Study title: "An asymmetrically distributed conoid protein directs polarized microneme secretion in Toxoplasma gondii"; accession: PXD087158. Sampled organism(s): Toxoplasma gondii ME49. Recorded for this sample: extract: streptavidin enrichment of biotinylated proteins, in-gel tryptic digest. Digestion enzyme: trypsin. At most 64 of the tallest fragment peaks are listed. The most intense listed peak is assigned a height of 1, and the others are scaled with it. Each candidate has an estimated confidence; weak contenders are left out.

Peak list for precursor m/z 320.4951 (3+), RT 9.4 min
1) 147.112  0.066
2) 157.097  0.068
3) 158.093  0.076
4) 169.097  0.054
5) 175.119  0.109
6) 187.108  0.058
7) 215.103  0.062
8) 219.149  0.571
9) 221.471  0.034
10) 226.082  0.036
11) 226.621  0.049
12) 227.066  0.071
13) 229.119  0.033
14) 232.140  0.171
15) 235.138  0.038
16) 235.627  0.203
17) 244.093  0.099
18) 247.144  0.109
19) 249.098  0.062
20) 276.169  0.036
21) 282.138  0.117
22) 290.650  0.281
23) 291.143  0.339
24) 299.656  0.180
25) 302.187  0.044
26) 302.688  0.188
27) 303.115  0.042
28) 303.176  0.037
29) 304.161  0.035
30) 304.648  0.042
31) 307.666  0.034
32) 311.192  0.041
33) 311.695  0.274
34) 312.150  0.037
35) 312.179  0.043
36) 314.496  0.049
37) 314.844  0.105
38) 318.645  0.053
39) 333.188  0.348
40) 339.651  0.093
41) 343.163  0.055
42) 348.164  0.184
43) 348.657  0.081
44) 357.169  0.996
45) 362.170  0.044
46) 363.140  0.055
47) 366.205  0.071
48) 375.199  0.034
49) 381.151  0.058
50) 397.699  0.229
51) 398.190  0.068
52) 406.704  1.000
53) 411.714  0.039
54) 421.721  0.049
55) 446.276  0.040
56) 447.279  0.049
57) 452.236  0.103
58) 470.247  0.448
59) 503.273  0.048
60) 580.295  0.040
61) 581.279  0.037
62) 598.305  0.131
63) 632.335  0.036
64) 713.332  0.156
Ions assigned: {"175.119": "y1 +R", "232.140": "y2 +G", "333.188": "y3 +T", "470.247": "y4 +H", "235.627": "y4(2+)", "598.305": "y5 +Q", "299.656": "y5(2+)", "713.332": "y6 +D", "357.169": "y6(2+)", "406.704": "y7(2+) +V", "247.144": "b2 +FV", "362.170": "b3 +D", "158.093": "y1-NH3", "452.236": "y4-H2O", "226.621": "y4-H2O(2+)", "580.295": "y5-H2O", "581.279": "y5-NH3", "290.650": "y5-H2O(2+)", "291.143": "y5-NH3(2+)", "348.164": "y6-H2O(2+)", "348.657": "y6-NH3(2+)", "397.699": "y7-H2O(2+)", "398.190": "y7-NH3(2+)", "219.149": "a2", "187.108": "internal-VD-CO", "215.103": "internal-VD", "244.093": "internal-DQ", "343.163": "internal-VDQ", "381.151": "internal-DQH"}
Top candidate: FVDQHTGR
Confidence: high, 99%
Calculated mass: 958.4621 Da | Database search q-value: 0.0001 | Protein match: peptidylprolyl isomerase (TGME49_283850, S8F548) | Organism: Toxoplasma gondii | Neutral mass: 958.463 Da | Order not fixed by the main ion series: none